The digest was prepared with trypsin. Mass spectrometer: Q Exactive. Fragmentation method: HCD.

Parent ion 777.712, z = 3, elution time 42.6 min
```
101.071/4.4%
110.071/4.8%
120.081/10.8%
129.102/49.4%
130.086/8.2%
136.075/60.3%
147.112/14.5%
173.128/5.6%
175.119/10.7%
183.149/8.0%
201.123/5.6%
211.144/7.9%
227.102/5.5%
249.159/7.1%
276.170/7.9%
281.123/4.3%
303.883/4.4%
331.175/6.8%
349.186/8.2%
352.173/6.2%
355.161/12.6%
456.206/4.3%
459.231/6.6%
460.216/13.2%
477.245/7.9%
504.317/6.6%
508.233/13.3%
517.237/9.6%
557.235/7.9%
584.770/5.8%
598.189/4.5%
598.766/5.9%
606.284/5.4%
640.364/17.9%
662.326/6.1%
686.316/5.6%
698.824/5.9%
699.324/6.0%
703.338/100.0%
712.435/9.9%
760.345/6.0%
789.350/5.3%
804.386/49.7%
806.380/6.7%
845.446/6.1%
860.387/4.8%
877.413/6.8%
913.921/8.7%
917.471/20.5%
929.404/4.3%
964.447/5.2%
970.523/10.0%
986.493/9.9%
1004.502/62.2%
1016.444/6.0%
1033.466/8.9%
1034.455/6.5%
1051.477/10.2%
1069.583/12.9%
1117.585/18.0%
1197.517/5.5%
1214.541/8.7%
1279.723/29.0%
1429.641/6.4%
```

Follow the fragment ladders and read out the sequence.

Precursor: m/z 777.712; charge: 3+; neutral mass: 2330.114 Da.

Starting from water plus a proton (19.018), the y series reads from the C-terminus:
y1 147.112: +128.094 = K
y 349.186: +202.074 = perhaps A + M, or D + S (order unknown)
y 477.245: +128.059 = Q
y 606.284: +129.039 = E
y 703.338: +97.054 = P
y 804.386: +101.048 = T
y 917.471: +113.085 = L/I
y 1004.502: +87.031 = S
y 1117.585: +113.083 = L/I
Whole peptide (MH+) minus the last y ion: 1213.54 = a gap, not read here

b series | from N-terminus | start H+ (1.007):
b 806.380: +805.373 = a gap, not read here
b 877.413: +71.033 = A
b 964.447: +87.034 = S
b 1051.477: +87.030 = S
b 1214.541: +163.064 = Y

Sequence with mass gaps: [805.373]ASSYLSLTPEQ[202.074]K. Each L may be isoleucine.

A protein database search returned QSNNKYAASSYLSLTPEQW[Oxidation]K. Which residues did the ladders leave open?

QSNNKYA accounts for the 805.373 gap (calc. 805.372).
W[Oxidation] accounts for the 202.074 gap (calc. 202.074).
Its calculated mass is 2330.118 Da, and the precursor gives 2330.114.

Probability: 0.90
Matched peaks:
101.071 → a1
129.102 → y1-H2O
130.086 → y1-NH3
136.075 → imm. Y
147.112 → y1
173.128 → LS-CO internal
201.123 → LS internal
227.102 → PE internal
331.175 → y2-H2O
349.186 → y2
352.173 → y5^2
355.161 → PEQ internal
456.206 → TPEQ internal
459.231 → y3-H2O
460.216 → y3-NH3
477.245 → y3
517.237 → b10-H2O^2
557.235 → PEQW[Oxidation] internal
598.766 → b11-H2O^2
606.284 → y4
686.316 → y5-NH3
698.824 → b13-H2O^2
699.324 → b13-NH3^2
703.338 → y5
789.350 → b7-NH3
804.386 → y6
806.380 → b7
860.387 → b8-NH3
877.413 → b8
917.471 → y7
964.447 → b9
986.493 → y8-H2O
1004.502 → y8
1033.466 → b10-H2O
1034.455 → b10-NH3
1051.477 → b10
1117.585 → y9
1197.517 → b11-NH3
1214.541 → b11